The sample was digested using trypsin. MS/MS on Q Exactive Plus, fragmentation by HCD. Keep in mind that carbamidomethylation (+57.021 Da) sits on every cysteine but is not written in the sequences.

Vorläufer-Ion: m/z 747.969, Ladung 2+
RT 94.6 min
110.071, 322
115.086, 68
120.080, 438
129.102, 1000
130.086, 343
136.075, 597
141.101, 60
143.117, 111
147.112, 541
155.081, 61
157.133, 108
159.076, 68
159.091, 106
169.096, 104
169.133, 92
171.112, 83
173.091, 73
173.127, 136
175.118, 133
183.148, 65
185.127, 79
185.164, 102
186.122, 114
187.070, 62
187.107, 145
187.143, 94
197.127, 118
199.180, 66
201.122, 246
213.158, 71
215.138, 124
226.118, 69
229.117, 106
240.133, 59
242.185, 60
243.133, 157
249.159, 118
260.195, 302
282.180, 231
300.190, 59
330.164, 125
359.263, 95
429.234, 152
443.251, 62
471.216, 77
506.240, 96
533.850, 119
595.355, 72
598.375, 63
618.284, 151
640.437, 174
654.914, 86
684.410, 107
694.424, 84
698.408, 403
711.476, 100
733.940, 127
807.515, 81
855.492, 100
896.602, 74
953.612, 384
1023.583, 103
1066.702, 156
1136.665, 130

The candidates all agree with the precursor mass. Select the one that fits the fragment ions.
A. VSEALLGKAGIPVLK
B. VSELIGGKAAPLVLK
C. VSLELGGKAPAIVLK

Candidate C, VSLELGGKAPAIVLK. b and y ions matched to peaks: 6 for A, 15 for B and 17 for C.

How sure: firm, 99%
Fragment matches: 147.11 (y1); 260.20 (y2); 359.26 (y3); 640.44 (y6); 711.48 (y7); 896.60 (y9); 953.61 (y10); 1066.70 (y11); 533.85 (y11(2+)); 598.38 (y12(2+)); 654.91 (y13(2+)); 187.11 (b2); 300.19 (b3); 429.23 (b4); 855.49 (b9); 1023.58 (b11); 1136.67 (b12); 129.10 (y1-H2O); 130.09 (y1-NH3); 242.19 (y2-H2O); 169.10 (b2-H2O); 282.18 (b3-H2O); 240.13 (int(APA)); 330.16 (int(SLE)); 443.25 (int(SLEL))